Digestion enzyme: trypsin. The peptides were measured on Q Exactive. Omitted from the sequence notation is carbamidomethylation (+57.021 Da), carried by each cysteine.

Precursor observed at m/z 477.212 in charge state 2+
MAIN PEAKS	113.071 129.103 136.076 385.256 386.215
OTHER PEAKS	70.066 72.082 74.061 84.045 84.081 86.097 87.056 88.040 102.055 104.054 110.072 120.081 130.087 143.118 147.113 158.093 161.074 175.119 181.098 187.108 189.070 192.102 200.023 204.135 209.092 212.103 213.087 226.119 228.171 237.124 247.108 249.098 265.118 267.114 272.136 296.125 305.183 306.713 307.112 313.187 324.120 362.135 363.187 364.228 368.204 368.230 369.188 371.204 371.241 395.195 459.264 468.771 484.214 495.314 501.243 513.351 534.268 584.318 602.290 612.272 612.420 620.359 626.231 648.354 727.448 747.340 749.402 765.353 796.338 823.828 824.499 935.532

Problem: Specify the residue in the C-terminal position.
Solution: Arginine, R.

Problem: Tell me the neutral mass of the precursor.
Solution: Applying (m/z − 1.00728) × 2 yields 952.409 Da.

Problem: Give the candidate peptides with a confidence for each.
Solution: GMYTDPNR 99%

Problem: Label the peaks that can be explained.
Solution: 175.12 = y1, 386.22 = y3, 501.24 = y4, 602.29 = y5, 765.35 = y6, 189.07 = b2, 158.09 = y1-NH3, 272.14 = y2-NH3, 368.20 = y3-H2O, 369.19 = y3-NH3, 484.21 = y4-NH3, 747.34 = y6-H2O, 161.07 = a2, 212.10 = int. PN, 213.09 = int. DP, 237.12 = int. YT-CO, 247.11 = int. YT-H2O, 265.12 = int. YT, 70.07 = imm. P, 74.06 = imm. T, 87.06 = imm. N, 88.04 = imm. D, 104.05 = imm. M, 136.08 = imm. Y

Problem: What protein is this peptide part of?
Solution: Tryptophan--tRNA ligase (trpS, A0A0B7GX31, Treponema phagedenis), residues 221 to 228.

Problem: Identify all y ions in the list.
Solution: y1, y3, y4, y5 and y6.